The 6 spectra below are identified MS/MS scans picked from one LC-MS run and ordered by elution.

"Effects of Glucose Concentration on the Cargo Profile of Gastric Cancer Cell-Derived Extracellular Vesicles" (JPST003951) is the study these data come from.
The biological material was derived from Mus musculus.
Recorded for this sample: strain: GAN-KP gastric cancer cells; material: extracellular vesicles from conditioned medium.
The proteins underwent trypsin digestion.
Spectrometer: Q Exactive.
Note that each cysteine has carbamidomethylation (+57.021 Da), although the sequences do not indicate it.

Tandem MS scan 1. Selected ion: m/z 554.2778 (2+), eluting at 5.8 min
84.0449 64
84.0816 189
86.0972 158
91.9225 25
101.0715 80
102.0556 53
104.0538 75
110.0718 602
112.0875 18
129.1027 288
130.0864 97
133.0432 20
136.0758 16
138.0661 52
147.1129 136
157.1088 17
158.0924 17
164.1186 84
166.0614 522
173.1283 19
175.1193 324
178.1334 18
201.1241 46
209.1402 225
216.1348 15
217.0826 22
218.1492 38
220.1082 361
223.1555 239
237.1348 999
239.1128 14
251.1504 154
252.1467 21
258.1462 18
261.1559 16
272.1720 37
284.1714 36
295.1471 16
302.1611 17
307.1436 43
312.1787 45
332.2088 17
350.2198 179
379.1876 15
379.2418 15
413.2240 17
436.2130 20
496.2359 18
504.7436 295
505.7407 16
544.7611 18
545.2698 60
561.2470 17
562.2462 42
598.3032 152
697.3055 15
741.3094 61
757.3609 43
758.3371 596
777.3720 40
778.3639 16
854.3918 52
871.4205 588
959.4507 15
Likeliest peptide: VHICGQTHR [99%]
Formula: C45H74N18O13S; Share of listed intensity explained: 67%; Residues the ladder does not order: G5-Q6
Labelled peaks: 84.0449 (imm. Q-17) | 86.0972 (imm. L/I) | 101.0715 (imm. Q) | 110.0718 (imm. H) | 112.0875 (imm. R-17) | 133.0432 (imm. C(cam)) | 157.1088 (y1-18) | 158.0924 (y1-17) | 175.1193 (y1) | 209.1402 (a2) | 223.1555 (internal-HI-28) | 237.1348 (b2) | 239.1128 (internal-TH) | 251.1504 (internal-HI) | 312.1787 (y2) | 332.2088 (b3-18) | 350.2198 (b3) | 413.2240 (y3) | 436.2130 (y7(2+)) | 496.2359 (y8-17(2+)) | 504.7436 (y8(2+)) | 545.2698 (parent-18(2+)) | 598.3032 (y5) | 741.3094 (y6-17) | 758.3371 (y6) | 778.3639 (b7-18) | 854.3918 (y7-17) | 871.4205 (y7)

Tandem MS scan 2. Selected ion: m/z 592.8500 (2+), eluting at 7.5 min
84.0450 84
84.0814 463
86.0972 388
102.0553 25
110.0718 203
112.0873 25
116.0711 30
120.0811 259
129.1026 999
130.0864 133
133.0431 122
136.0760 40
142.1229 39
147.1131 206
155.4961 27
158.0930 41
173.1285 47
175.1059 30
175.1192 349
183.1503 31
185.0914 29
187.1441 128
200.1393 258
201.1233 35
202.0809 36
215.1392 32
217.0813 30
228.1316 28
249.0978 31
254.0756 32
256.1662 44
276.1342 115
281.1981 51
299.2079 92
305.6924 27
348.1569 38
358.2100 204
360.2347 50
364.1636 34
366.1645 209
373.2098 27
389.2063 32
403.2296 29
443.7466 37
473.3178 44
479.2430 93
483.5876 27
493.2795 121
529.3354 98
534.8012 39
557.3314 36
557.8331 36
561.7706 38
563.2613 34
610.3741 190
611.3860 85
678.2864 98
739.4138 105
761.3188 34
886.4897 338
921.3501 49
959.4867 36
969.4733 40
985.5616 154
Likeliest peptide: AKVFEHIGKR [99%]
Formula: C54H89N17O13; Share of listed intensity explained: 49%; Residues the ladder does not order: G8-K9
Labelled peaks: 84.0450 (imm. E-18) | 84.0814 (imm. K-17) | 86.0972 (imm. L/I) | 102.0553 (imm. E) | 110.0718 (imm. H) | 112.0873 (imm. R-17) | 120.0811 (imm. F) | 158.0930 (y1-17) | 175.1192 (y1) | 200.1393 (b2) | 281.1981 (b3-18) | 299.2079 (b3) | 305.6924 (y5(2+)) | 360.2347 (y3) | 443.7466 (y7(2+)) | 473.3178 (y4) | 493.2795 (y8(2+)) | 557.3314 (y9(2+)) | 557.8331 (y9(2+)+i) | 610.3741 (y5) | 739.4138 (y6) | 886.4897 (y7) | 985.5616 (y8)

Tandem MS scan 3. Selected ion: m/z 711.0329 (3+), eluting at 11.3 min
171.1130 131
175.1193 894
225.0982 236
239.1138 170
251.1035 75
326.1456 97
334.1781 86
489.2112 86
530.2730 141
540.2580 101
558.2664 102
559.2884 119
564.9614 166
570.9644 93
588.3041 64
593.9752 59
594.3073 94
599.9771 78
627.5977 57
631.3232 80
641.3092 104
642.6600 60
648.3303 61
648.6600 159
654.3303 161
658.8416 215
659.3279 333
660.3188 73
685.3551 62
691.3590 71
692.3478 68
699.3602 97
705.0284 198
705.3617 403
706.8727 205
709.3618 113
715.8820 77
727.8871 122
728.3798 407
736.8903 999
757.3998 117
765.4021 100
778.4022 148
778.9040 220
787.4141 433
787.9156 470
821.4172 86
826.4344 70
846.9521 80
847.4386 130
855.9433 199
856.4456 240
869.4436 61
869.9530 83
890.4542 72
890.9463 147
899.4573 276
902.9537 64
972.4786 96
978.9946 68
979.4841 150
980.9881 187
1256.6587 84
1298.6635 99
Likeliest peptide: GIYSHTPVSQGRPEQYRR [90%]
Formula: C92H143N31O28; Share of listed intensity explained: 69%; Residues the ladder does not order: G1-I2, P7-R17
Labelled peaks: 171.1130 (b2) | 175.1193 (y1) | 225.0982 (internal-SH) | 239.1138 (internal-HT) | 251.1035 (internal-YS) | 326.1456 (internal-SHT) | 334.1781 (b3) | 489.2112 (internal-YSHT) | 530.2730 (a5) | 540.2580 (b5-18) | 558.2664 (b5) | 599.9771 (y15(3+)) | 641.3092 (b6-18) | 654.3303 (y16(3+)) | 705.0284 (parent-18(3+)) | 705.3617 (parent-17(3+)) | 727.8871 (y12-18(2+)) | 728.3798 (y12-17(2+)) | 736.8903 (y12(2+)) | 778.4022 (y13-18(2+)) | 778.9040 (y13-17(2+)) | 787.4141 (y13(2+)) | 787.9156 (y13(2+)+i) | 847.4386 (y14-17(2+)) | 855.9433 (y14(2+)) | 856.4456 (y14(2+)+i) | 890.4542 (y15-18(2+)) | 890.9463 (y15-17(2+)) | 899.4573 (y15(2+)) | 972.4786 (y16-17(2+)) | 978.9946 (b17(2+)) | 980.9881 (y16(2+))

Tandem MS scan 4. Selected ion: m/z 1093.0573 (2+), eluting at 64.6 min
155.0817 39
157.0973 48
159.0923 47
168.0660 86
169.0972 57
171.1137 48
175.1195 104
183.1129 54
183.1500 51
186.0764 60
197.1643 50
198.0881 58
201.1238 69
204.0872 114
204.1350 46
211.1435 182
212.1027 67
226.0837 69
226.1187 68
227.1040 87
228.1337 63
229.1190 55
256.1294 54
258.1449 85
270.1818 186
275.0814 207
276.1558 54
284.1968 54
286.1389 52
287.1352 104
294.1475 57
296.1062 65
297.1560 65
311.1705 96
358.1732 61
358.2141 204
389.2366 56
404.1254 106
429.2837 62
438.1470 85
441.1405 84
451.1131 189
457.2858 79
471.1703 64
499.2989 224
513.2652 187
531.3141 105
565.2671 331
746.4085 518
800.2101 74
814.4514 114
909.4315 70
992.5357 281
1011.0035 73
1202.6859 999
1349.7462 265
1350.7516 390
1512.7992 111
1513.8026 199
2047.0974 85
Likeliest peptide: LGVENCYFPIFVSQAALEK [99%]
Formula: C101H153N23O29S; Share of listed intensity explained: 55%; Residues the ladder does not order: L1-G2, E4-N5, P9-I10, F11-V12, S13-Q14, E18-K19
Labelled peaks: 171.1137 (b2) | 258.1449 (y2-18) | 270.1818 (b3) | 276.1558 (y2) | 286.1389 (internal-GVE) | 287.1352 (internal-SQA) | 358.1732 (internal-SQAA) | 358.2141 (internal-FPI) | 389.2366 (y3) | 404.1254 (internal-ENC) | 438.1470 (internal-NCY) | 471.1703 (internal-CYF) | 513.2652 (b5) | 531.3141 (y5) | 746.4085 (y7) | 992.5357 (y9) | 1202.6859 (y11) | 1349.7462 (y12) | 1350.7516 (y12+i) | 1512.7992 (y13) | 1513.8026 (y13+i)

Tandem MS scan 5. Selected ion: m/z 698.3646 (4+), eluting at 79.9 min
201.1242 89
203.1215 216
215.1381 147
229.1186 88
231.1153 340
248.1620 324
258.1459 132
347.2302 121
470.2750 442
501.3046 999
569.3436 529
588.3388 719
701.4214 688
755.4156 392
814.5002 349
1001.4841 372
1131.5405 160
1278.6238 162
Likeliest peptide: RLAEVWMDEFKNFFYIISPGVTK [90%]
Formula: C133H196N30O34S; Share of listed intensity explained: 84%; Residues the ladder does not order: R1-E4, M7-D8, E9-Y15, P19-G20, T22-K23
Labelled peaks: 201.1242 (internal-IS) | 229.1186 (internal-EV) | 248.1620 (y2) | 258.1459 (internal-GVT) | 347.2302 (y3) | 470.2750 (b4) | 501.3046 (y5) | 569.3436 (b5) | 588.3388 (y6) | 701.4214 (y7) | 755.4156 (b6) | 814.5002 (y8) | 1001.4841 (b8)

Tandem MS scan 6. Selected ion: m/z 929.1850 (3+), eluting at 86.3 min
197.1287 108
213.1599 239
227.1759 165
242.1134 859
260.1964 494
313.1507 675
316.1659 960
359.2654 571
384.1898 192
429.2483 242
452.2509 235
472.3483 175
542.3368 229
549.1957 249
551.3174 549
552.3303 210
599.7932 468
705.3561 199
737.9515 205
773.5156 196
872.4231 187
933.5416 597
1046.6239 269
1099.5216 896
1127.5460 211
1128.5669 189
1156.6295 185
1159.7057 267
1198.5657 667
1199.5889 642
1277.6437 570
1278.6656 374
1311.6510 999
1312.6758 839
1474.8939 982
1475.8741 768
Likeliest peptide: PSPGLVM[Oxidation]ESGQVLPAFLLCSTLLVIK [90%]
Formula: C127H213N29O36S2; Share of listed intensity explained: 62%; Residues the ladder does not order: P1-L5, M7-Q11, P14-F16, S20-L22, I25-K26
Labelled peaks: 213.1599 (internal-LV) | 227.1759 (internal-LL) | 242.1134 (internal-SPG) | 260.1964 (y2) | 316.1659 (internal-PAF) | 359.2654 (y3) | 429.2483 (internal-LPAF) | 452.2509 (b5) | 472.3483 (y4) | 542.3368 (internal-PAFLL) | 551.3174 (b6) | 737.9515 (y13(2+)) | 773.5156 (y7) | 933.5416 (y8) | 1046.6239 (y9) | 1099.5216 (b11) | 1159.7057 (y10) | 1198.5657 (b12) | 1311.6510 (b13) | 1474.8939 (y13)